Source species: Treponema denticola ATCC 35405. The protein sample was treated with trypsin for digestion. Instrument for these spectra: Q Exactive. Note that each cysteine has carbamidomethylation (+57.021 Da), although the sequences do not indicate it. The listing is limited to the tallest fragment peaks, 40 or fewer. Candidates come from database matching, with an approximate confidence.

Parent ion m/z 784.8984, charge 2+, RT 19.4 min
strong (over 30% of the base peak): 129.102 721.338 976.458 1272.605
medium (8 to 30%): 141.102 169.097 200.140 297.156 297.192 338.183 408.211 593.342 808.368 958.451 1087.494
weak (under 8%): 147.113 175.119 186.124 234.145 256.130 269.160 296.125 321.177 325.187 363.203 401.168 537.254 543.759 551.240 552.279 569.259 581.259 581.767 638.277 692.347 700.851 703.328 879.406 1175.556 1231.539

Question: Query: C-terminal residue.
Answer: Lysine (K).

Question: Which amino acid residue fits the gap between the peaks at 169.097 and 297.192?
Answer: A residue mass of 128.095, that of lysine (K), matches the observed gap of 128.095.

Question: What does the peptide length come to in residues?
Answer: 16 residues long.

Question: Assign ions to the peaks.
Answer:
  147.113 y1 +K
  234.145 y2 +S
  321.177 y3 +S
  408.211 y4 +S
  537.254 y5 +E
  721.338 y7 +PS
  808.368 y8 +S
  879.406 y9 +A
  976.458 y10 +P
  1175.556 y12 +AQ
  1272.605 y13 +P
  700.851 y14²⁺ +K
  169.097 b2 +PA
  297.192 b3 +K
  593.342 b6 +PAQ
  129.102 y1-H2O
  703.328 y7-H2O
  958.451 y10-H2O
  1087.494 y11-NH3
  543.759 y11-H2O²⁺
  692.347 y14-NH3²⁺
  141.102 a2
  200.140 internal AK
  256.130 internal PAS
  297.156 internal PAQ
  401.168 internal SPSE
  552.279 internal PAQPAS
  569.259 internal PASPSE

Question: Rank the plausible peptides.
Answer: PAKPAQPASPSESSSK
Confidence: near certain, 99%

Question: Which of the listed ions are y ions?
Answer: y1, y2, y3, y4, y5, y7, y8, y9, y10, y12, y13 and y14.